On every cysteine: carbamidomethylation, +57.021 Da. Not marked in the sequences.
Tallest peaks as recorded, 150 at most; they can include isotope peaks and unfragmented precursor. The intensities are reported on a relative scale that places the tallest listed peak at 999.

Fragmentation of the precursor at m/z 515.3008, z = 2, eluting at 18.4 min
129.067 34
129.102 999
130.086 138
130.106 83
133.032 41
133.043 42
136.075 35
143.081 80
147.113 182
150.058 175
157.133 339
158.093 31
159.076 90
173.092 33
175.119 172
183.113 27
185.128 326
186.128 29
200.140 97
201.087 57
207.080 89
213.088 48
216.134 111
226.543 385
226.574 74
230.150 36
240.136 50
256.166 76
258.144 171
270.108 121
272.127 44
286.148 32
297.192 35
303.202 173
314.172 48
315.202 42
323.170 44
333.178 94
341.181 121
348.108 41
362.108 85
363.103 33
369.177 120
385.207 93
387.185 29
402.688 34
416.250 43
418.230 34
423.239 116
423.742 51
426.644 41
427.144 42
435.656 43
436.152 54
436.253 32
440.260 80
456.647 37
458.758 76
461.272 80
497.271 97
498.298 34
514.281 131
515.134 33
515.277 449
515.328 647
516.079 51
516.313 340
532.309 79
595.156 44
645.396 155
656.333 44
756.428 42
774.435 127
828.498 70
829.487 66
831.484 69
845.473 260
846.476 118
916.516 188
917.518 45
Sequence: LAAELAKGEK
Match confidence: 0.99
Modified residues: none
Chemical formula: C45H80N12O15
Error: +0.4 ppm
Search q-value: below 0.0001
Observed mass: 1028.587 Da
Fragment ions: y1-H2O (129.102), a2 (157.133), b2 (185.128), y8 (845.473), y9 (916.516), y1 (147.113), y2-H2O (258.144), y6 (645.396), y1-NH3 (130.086), y7 (774.435), y8 M+1 (846.476), y8^2+ (423.239), y3 (333.178), b4 (385.207), y1-H2O M+1 (130.106), y4 (461.272), y5 (532.309), b3 (256.166), y9^2+ (458.758), y8^2+ M+1 (423.742), internal AEL (314.172), y9 M+1 (917.518), internal AAE (272.127), y7-H2O (756.428), b5 (498.298)

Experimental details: The biological material was derived from Fervidobacterium pennivorans DSM 9078. Sample conditions: strain: DSM 9078; genome: CP003260. The digestion used trypsin. Spectra from Orbitrap Exploris 480.